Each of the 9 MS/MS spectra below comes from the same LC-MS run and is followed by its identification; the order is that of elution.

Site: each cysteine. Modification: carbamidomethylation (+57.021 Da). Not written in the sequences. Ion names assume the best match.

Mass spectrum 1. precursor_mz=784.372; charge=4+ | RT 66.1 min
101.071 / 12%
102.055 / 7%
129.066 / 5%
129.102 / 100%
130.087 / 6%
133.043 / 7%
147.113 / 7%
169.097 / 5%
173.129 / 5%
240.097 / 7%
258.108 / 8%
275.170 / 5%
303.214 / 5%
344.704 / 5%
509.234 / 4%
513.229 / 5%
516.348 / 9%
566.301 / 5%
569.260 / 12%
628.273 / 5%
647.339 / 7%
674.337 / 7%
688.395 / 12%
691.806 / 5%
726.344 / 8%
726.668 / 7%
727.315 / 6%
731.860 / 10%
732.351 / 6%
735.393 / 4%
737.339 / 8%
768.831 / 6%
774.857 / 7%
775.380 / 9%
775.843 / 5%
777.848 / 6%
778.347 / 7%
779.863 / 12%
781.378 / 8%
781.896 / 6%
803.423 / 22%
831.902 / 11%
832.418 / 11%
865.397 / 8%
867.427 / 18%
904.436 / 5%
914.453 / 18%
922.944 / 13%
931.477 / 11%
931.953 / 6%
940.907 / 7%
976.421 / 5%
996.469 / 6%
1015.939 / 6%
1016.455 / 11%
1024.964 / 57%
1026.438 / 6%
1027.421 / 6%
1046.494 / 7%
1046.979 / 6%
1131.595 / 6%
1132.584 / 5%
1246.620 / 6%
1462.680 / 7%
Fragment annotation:
101.07,a1
102.06,imm E
129.10,y1-H2O
130.09,y1-NH3
133.04,imm C(cam)
147.11,y1
240.10,b2-H2O
258.11,b2
275.17,y2
344.70,y6²⁺
516.35,y4
566.30,y10²⁺
688.40,y6
691.81,b12-H2O²⁺
727.32,b13-H2O²⁺
737.34,b7-NH3
777.85,b14-H2O²⁺
778.35,b14-H2O²⁺ 13C
803.42,y7
865.40,b8-NH3
914.45,y8-NH3
931.48,y8
1131.60,y10
Putative peptide: QEAKEPAQCTEQATVDTNSLQN(deam)GDKLQK picked at isotope +2
How sure: probable

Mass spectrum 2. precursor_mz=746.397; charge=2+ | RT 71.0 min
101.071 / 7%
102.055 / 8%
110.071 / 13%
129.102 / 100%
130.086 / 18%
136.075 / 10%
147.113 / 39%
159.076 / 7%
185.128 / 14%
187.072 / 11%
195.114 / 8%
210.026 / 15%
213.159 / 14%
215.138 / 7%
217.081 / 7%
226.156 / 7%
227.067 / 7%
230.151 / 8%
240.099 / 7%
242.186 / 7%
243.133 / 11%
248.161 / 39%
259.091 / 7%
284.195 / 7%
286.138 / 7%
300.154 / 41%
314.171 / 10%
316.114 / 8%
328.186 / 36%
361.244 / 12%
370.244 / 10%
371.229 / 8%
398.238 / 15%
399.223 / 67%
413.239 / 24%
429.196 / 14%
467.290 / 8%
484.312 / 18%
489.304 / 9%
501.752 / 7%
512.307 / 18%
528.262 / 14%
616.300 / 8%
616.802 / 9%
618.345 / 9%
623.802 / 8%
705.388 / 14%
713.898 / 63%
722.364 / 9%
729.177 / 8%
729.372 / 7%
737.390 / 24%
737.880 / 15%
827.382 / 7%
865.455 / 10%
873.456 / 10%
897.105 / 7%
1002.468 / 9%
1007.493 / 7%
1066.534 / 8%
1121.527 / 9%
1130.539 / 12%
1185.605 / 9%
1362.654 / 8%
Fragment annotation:
101.07,imm Q
102.06,imm E
129.10,y1-H2O
130.09,y1-NH3
147.11,y1
230.15,y2-H2O
242.19,b2
248.16,y2
361.24,y3
370.24,b3
489.30,y4
501.75,b8²⁺
616.30,y10-H2O²⁺
616.80,y10-NH3²⁺
618.35,y5
713.90,p-CH4SO²⁺
729.37,y6-H2O
737.39,p-NH3²⁺
873.46,b7
1007.49,y8
1130.54,b9
1185.61,y10-CH4SO
Putative peptide: KLQNM(ox)LEEQLTK picked at isotope +1
How sure: confident

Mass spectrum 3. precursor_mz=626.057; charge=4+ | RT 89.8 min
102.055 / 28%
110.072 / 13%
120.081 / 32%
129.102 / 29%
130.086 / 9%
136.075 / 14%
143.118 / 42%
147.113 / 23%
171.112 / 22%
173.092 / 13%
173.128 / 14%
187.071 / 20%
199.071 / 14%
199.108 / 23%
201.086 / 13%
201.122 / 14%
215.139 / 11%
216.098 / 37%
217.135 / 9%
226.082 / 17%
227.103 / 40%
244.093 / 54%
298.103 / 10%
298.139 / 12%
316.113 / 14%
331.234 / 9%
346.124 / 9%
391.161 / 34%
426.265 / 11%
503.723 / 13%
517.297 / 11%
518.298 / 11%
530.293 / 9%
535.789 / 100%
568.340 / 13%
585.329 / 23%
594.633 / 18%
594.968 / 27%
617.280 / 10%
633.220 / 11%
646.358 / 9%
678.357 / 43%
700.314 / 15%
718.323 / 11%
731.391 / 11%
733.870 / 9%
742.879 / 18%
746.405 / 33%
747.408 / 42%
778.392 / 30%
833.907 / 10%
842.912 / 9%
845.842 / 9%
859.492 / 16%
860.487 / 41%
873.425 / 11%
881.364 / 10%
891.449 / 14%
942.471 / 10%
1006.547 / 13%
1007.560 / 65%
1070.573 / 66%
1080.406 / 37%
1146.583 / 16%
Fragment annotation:
102.06,imm E
110.07,imm H
129.10,y1-H2O
130.09,y1-NH3
136.08,imm Y
147.11,y1
173.13,a2
201.12,b2
298.10,internal-EGE-H2O
298.14,internal-PEA
316.11,internal-EGE
346.12,internal-TED
535.79,y8²⁺
568.34,y4
585.33,y9²⁺
594.63,y15³⁺
594.97,y15³⁺ 13C
617.28,b6
678.36,y11²⁺
700.31,b7-H2O
718.32,b7
731.39,y5
733.87,y12-H2O²⁺
742.88,y12²⁺
778.39,y13²⁺
833.91,y14-H2O²⁺
842.91,y14²⁺
891.45,y15²⁺
1070.57,y8
Putative peptide: ISATEDTPEAEGEVPELYHQRK picked at isotope +2
How sure: confident

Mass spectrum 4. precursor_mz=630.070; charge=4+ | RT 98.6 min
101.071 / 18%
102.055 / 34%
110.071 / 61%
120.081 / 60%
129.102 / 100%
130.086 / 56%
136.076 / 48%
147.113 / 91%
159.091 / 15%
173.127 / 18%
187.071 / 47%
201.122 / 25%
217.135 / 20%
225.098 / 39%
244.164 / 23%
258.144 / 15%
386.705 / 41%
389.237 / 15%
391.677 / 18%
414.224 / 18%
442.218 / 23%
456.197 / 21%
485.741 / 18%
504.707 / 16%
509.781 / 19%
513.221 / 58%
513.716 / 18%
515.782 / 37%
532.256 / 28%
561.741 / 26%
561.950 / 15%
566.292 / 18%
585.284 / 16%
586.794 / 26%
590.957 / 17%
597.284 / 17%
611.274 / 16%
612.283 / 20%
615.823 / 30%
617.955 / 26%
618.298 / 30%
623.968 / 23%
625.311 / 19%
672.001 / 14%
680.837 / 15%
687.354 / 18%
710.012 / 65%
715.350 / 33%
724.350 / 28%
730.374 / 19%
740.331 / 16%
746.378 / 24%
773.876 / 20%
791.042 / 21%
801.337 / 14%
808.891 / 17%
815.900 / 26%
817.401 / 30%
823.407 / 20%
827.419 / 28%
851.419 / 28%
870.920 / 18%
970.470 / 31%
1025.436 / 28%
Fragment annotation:
102.06,imm E
110.07,imm H
129.10,y1-H2O
130.09,y1-NH3
147.11,y1
258.14,b7³⁺
386.71,b7²⁺
389.24,y3
442.22,y7²⁺
485.74,y8²⁺
586.79,b11²⁺
590.96,b17³⁺
625.31,p-H2O⁴⁺
680.84,b13²⁺
710.01,b20³⁺
715.35,b14-H2O²⁺
724.35,b14²⁺
746.38,y6
773.88,b15²⁺
808.89,b16-NH3²⁺
817.40,b16²⁺
970.47,y8
Putative peptide: RSLRGSDALSETSSVSHIEDLEK picked at isotope +1
How sure: probable

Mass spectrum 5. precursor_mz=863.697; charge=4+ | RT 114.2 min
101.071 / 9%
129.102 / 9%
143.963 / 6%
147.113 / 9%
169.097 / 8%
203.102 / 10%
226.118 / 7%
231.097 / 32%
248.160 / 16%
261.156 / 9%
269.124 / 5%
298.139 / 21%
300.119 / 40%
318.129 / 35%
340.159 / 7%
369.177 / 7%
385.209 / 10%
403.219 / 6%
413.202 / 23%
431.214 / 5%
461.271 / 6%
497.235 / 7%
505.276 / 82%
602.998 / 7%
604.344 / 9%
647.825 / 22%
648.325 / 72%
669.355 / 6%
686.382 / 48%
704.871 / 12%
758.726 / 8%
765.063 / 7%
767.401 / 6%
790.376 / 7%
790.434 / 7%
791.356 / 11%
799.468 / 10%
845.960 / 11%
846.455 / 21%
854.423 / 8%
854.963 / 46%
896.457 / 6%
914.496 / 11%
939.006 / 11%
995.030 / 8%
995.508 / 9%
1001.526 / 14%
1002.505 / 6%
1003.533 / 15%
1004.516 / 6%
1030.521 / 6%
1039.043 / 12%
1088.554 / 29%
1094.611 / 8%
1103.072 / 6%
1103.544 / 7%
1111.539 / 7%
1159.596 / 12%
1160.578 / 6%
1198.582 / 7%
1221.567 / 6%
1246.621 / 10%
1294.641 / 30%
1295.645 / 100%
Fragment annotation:
101.07,a1
129.10,y1-H2O
147.11,y1
248.16,y2
298.14,b3-NH3
340.16,internal-PQN
369.18,internal-PAEA
413.20,internal-SDLP
431.21,internal-STIE
461.27,y4
497.24,internal-PAEAQ
669.36,b19³⁺
686.38,y6
790.43,b15²⁺
799.47,y7
845.96,b16-H2O²⁺
846.46,b16-NH3²⁺
854.96,b16²⁺
914.50,y8
939.01,b18²⁺
995.03,b19-NH3²⁺
1001.53,y9
1003.53,b19²⁺
1030.52,b20-NH3²⁺
1039.04,b20²⁺
1088.55,y10
1103.07,b21²⁺
1159.60,y11
1246.62,y12
Putative peptide: QSVKERLGPVPSSTIEPAEAQSASSDLPQNVTK picked at isotope +1
How sure: confident

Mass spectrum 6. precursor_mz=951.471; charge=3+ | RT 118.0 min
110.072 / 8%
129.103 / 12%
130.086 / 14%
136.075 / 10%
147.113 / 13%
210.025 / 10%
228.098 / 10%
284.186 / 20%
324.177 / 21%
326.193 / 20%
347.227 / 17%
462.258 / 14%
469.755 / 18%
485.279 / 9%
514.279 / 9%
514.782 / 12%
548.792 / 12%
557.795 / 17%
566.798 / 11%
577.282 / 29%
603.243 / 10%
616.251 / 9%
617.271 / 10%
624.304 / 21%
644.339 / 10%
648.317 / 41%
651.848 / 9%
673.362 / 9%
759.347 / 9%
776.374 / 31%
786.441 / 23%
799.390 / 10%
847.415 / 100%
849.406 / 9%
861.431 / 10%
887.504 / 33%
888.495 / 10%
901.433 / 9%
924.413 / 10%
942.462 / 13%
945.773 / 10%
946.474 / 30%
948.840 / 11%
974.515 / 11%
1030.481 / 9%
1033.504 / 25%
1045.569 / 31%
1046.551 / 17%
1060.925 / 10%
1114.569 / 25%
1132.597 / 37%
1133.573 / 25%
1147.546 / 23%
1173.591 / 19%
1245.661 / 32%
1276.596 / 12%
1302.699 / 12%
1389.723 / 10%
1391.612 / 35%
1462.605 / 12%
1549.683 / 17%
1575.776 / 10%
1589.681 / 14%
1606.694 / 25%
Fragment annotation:
129.10,y1-H2O
130.09,y1-NH3
147.11,y1
347.23,y3
462.26,y4
485.28,b4
514.28,b10-H2O²⁺
514.78,b10-NH3²⁺
557.80,b11-H2O²⁺
566.80,b11²⁺
577.28,y5
648.32,y6
651.85,b13²⁺
673.36,b6
759.35,y7-NH3
776.37,y7
786.44,b7
847.42,y8
887.50,b8
901.43,b18-NH3²⁺
946.47,y9
974.52,b9
1033.50,y10
1045.57,b10
1114.57,b11-H2O
1132.60,b11
1147.55,y11
1245.66,b12
1276.60,y12
1302.70,b13
1389.72,b14
1391.61,y13
1549.68,y15
1575.78,b16
1589.68,y16-NH3
1606.69,y16
Putative peptide: SRIQTSLTSASLGSADENSVAQADDSLK picked at isotope +1
How sure: confident

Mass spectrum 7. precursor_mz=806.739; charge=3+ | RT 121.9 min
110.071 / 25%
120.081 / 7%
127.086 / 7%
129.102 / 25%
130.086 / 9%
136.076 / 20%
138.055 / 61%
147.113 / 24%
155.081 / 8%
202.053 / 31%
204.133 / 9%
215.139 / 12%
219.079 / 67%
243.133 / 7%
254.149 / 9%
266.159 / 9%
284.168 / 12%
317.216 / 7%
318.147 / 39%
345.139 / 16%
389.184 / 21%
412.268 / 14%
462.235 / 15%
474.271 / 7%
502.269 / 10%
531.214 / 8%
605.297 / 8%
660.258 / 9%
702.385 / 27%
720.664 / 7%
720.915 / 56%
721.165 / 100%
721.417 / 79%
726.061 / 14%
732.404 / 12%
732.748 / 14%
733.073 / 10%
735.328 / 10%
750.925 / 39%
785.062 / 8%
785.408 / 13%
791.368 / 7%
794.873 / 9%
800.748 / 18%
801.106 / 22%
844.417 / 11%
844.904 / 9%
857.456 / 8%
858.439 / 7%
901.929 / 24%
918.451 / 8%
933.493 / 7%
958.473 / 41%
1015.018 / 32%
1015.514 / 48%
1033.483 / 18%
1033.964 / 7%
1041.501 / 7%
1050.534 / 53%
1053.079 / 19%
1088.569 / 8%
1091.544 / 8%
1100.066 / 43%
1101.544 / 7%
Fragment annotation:
110.07,imm H
120.08,imm F
129.10,y1-H2O
130.09,y1-NH3
136.08,imm Y
147.11,y1
155.08,b2-CH4SO
219.08,b2
254.15,b3-CH4SO
266.16,y2-H2O
284.17,y2
318.15,b3
389.18,b4
412.27,y3
474.27,a5
502.27,b5
844.42,y14²⁺
901.93,y15²⁺
958.47,y16²⁺
1015.02,y17²⁺
1015.51,y17²⁺ 13C
1050.53,y18²⁺
1091.54,y19-NH3²⁺
1100.07,y19²⁺
Putative peptide: AM(ox)VALIDVFHQYSGREGDKHK picked at isotope +1
How sure: confident

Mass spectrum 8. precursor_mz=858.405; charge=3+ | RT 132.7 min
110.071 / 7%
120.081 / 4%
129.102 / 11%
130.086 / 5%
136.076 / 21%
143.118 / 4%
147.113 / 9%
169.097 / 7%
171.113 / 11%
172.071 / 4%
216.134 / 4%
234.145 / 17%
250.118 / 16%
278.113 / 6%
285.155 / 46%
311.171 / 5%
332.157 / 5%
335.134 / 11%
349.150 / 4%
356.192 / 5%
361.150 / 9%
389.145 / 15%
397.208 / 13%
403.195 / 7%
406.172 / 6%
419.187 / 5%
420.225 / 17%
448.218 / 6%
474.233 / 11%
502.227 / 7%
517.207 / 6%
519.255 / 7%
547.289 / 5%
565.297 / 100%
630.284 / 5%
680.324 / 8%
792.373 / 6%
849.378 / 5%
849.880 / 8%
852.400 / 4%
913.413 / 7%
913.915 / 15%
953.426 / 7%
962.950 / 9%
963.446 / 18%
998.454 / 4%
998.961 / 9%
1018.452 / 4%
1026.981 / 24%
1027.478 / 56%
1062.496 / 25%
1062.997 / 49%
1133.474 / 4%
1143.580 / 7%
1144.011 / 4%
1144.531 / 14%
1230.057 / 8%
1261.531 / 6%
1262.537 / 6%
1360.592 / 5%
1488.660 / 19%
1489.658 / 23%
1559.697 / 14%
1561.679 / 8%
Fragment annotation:
129.10,y1-H2O
130.09,y1-NH3
136.08,imm Y
143.12,a2
147.11,y1
169.10,internal-PA
171.11,b2
172.07,internal-GN
216.13,y2-H2O
234.15,y2
250.12,internal-NY-CO
278.11,internal-NY
285.16,b3
332.16,internal-PAY
335.13,internal-GNY
349.15,internal-NYA
356.19,internal-GAVQ
397.21,y3
406.17,internal-GNYA
420.23,a4
448.22,b4
502.23,b5-NH3
519.26,b5
547.29,y5-H2O
565.30,y5
630.28,b7-NH3
680.32,y6
849.38,y14²⁺
849.88,y14²⁺ 13C
913.41,y15²⁺
913.92,y15²⁺ 13C
962.95,y16²⁺
963.45,y16²⁺ 13C
1026.98,y18²⁺
1027.48,y18²⁺ 13C
1062.50,y19²⁺
1063.00,y19²⁺ 13C
1488.66,b14-NH3
1489.66,b14-NH3 13C
Putative peptide: LGNYAGAVQDCERAICIDPAYSK picked at isotope +2
How sure: probable

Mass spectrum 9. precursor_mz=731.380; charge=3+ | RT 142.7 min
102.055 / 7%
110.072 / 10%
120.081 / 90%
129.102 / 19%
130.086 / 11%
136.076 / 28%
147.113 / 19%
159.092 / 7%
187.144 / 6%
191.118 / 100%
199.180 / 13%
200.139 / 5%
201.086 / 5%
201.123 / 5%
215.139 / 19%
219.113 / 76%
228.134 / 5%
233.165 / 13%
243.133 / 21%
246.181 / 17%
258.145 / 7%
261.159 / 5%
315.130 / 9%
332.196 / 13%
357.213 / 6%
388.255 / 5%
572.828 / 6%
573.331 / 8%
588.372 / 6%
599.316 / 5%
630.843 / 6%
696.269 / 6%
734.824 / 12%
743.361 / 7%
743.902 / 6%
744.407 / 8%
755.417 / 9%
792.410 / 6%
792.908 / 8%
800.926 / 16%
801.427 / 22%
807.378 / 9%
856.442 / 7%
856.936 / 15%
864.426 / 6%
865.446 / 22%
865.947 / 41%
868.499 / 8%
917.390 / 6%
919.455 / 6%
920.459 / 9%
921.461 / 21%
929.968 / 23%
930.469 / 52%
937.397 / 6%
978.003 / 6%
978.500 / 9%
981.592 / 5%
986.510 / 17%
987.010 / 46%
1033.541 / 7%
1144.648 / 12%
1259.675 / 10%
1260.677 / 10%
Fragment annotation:
102.06,imm E
110.07,imm H
120.08,imm F
129.10,y1-H2O
130.09,y1-NH3
136.08,imm Y
147.11,y1
191.12,a2
200.14,internal-NL-CO
215.14,internal-LE-CO
219.11,b2
228.13,internal-NL
233.17,internal-FL-CO
243.13,internal-LE
246.18,y2
261.16,internal-FL
332.20,b3
357.21,y3-H2O
572.83,y9²⁺
573.33,y9²⁺ 13C
599.32,y5
743.90,y12²⁺
744.41,y12²⁺ 13C
755.42,y6
792.41,y13-NH3²⁺
792.91,y13-NH3²⁺ 13C
800.93,y13²⁺
801.43,y13²⁺ 13C
856.44,y14-H2O²⁺
856.94,y14-NH3²⁺
865.45,y14²⁺
865.95,y14²⁺ 13C
868.50,y7
921.46,y15-NH3²⁺
929.97,y15²⁺
930.47,y15²⁺ 13C
978.00,y16-NH3²⁺
978.50,y16-NH3²⁺ 13C
981.59,y8
986.51,y16²⁺
987.01,y16²⁺ 13C
1144.65,y9
1259.68,y10
1260.68,y10 13C
Putative peptide: AFLEENNLDYIIRSHEVK picked at isotope +2
How sure: confident

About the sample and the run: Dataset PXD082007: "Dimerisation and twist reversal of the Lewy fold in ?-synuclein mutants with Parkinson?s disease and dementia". Species of origin: Homo sapiens. Cleavage enzyme: trypsin. Dissociation method: HCD.